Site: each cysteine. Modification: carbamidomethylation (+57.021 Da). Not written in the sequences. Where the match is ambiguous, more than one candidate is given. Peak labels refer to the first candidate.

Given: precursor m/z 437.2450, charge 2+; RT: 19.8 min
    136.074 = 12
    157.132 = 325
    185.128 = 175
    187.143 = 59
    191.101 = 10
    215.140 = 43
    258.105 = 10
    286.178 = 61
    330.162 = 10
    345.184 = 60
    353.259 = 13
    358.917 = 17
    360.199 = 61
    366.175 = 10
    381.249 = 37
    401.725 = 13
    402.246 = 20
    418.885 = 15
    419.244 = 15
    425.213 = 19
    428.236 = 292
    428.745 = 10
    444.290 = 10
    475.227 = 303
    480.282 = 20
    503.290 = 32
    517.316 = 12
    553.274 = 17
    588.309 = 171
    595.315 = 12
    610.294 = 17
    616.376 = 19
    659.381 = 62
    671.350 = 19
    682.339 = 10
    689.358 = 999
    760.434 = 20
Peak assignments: 157.132 (a2), 185.128 (b2), 187.143 (int. IT-28), 215.140 (int. IT), 286.178 (b3), 345.184 (y6^2), 360.199 (y3), 381.249 (b4-18), 401.725 (y7^2), 428.236 (precursor-18^2), 475.227 (y4), 588.309 (y5), 671.350 (y6-18), 682.339 (b7-17), 689.358 (y6)
Best hit: AITIDGQR
Match confidence: 99%
Explained intensity: 87%
Bonds covered: 5 of 7
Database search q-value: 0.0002
Stretches of unproven order: G6-R8

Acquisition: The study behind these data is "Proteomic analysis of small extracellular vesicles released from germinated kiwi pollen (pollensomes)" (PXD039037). The sample comes from Actinidia chinensis. Digestion: trypsin. Instrument: TripleTOF 6600.